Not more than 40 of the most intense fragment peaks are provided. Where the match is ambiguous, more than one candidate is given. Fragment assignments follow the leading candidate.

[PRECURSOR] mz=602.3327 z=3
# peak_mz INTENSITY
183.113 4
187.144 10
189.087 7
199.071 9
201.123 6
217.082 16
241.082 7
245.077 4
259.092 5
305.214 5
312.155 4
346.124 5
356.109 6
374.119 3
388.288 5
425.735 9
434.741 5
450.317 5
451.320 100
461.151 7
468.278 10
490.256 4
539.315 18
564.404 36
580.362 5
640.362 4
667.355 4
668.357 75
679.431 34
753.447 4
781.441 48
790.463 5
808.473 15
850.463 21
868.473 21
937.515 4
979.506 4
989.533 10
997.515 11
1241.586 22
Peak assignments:
183.113: internal-LS-H2O
189.087: internal-SE-CO
199.071: internal-SE-H2O
201.123: internal-LS
217.082: internal-SE
241.082: internal-EE-H2O
245.077: internal-ED
259.092: internal-EE
305.214: tag ion
346.124: internal-SEE
356.109: internal-EED-H2O
374.119: internal-EED
451.320: y1
461.151: internal-SEED
468.278: b1
539.315: b2
564.404: y2
640.362: a3
668.357: b3
679.431: y3
753.447: a4
781.441: b4
790.463: y4-H2O
808.473: y4
850.463: b5-H2O
868.473: b5
937.515: y5
979.506: b6-H2O
997.515: b6
1241.586: b8
ID: (+304.21)-YAELSEEDLK(+304.21) 99%
Chemical formula: C68[13C]14H131N13[15N]4O27; Monoisotopic mass: 1803.9751 Da; Matched intensity: 90%; Protein: NAD kinase 2, mitochondrial (Nadk2, Q8C5H8); Position in protein: 77-86; Taxon: Mus musculus; Stretches of unproven order: none

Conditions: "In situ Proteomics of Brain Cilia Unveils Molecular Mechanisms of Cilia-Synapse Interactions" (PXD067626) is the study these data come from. Material from Mus musculus was analysed. Recorded for this sample: extract: streptavidin-enriched biotinylated proteins; fraction: fraction 2. The digestion used trypsin. Fragmented using HCD.